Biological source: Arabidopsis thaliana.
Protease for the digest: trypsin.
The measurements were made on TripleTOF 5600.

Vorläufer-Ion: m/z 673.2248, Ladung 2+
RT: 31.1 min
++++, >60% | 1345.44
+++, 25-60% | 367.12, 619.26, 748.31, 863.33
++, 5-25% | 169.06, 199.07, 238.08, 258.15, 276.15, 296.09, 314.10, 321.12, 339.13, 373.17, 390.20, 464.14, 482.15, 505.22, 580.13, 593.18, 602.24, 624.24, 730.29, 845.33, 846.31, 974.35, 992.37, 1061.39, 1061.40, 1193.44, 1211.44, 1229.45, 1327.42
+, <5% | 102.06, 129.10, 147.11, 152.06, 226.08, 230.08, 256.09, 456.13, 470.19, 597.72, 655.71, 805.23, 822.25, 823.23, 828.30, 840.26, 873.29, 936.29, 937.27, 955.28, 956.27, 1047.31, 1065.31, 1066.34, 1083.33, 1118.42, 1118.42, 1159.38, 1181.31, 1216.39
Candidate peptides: {"EGS(+79.97)EDENDNEK": "99%"}
Elemental formula: C47H73N14O30P
Precursor error: -0.3 ppm
Cleavages seen: 10 of 10
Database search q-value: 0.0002
Precursor neutral mass: 1344.435 Da
Fragment matches: {"y1": 147.11, "y2": 276.15, "y3": 390.20, "y4": 505.22, "y5": 619.26, "y6": 748.31, "y7": 863.33, "y8": 992.37, "y9": 1159.38, "y10": 1216.39, "b8": 956.27, "y1-H2O": 129.10, "y2-H2O": 258.15, "y3-NH3": 373.17, "y5-NH3": 602.24, "y6-H2O": 730.29, "y7-H2O": 845.33, "y7-NH3": 846.31, "y8-H2O": 974.35, "y9-H3PO4": 1061.40, "y10-H3PO4": 1118.42, "b2-H2O": 169.06, "b3-H3PO4": 256.09, "b5-H2O": 580.13, "b7-H2O": 823.23, "b10-H2O": 1181.31, "a1": 102.06, "p-H3PO4++": 624.24, "p": 1345.44, "internal ND": 230.08}